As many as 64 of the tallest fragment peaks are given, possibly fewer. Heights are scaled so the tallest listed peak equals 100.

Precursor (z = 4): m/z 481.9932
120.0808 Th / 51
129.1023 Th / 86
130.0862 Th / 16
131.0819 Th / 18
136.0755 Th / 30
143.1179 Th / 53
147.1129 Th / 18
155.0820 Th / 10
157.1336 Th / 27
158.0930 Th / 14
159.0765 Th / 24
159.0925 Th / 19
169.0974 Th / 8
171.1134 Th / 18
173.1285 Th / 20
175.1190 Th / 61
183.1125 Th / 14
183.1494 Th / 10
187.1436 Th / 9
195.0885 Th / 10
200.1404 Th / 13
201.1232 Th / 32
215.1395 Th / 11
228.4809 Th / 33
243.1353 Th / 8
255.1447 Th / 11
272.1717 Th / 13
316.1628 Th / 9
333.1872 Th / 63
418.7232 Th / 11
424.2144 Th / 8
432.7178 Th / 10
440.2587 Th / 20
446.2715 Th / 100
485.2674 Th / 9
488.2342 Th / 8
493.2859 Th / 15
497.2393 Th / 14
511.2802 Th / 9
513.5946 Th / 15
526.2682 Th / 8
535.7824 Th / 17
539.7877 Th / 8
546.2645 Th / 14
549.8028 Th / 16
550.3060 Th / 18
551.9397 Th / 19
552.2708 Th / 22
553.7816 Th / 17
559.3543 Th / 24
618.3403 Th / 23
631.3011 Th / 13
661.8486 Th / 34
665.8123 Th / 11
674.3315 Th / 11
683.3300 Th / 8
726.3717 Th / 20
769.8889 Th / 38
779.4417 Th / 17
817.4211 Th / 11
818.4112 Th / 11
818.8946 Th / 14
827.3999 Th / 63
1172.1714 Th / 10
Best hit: TGLDSESHYRPELPAPR
How sure: near certain, 99%
Mods: none | Mass error: -0.1 ppm | Share of listed intensity explained: 41% | Cleavages seen: 10 of 16 | From protein: Phosphatidylinositol 3-kinase regulatory subunit beta (PIK3R2, O00459) | Species: Homo sapiens | Residues whose order the peaks leave open: T1-G2, L3-D4, Y9-R10, P11-L13, P14-A15
Ion assignments: 333.19 is y6-NH3++, 827.40 is b15++, 175.12 is y1, 769.89 is y13++, 661.85 is y11++, 136.08 is imm(Y), 159.08 is b2, 618.34 is y10++, 552.27 is b15+++ iso1, 726.37 is y12++, 440.26 is y4, 551.94 is b15+++, 131.08 is a2, 550.31 is y9++ iso1, 779.44 is y7, 549.80 is y9++, 513.59 is y13+++, 818.89 is b15-NH3++, 158.09 is y1-NH3, 546.26 is int(YRPE), 272.17 is y2, 255.14 is y2-NH3

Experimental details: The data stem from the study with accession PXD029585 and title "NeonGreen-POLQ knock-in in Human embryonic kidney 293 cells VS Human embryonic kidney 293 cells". The sample is from Homo sapiens. Conditions of this sample: strain: HEK-293T; material: nuclear extract; extract: mNeonGreen-Trap immunoprecipitation. Digestion protease: trypsin. Note that the data were acquired on Orbitrap Exploris 480 with HCD fragmentation.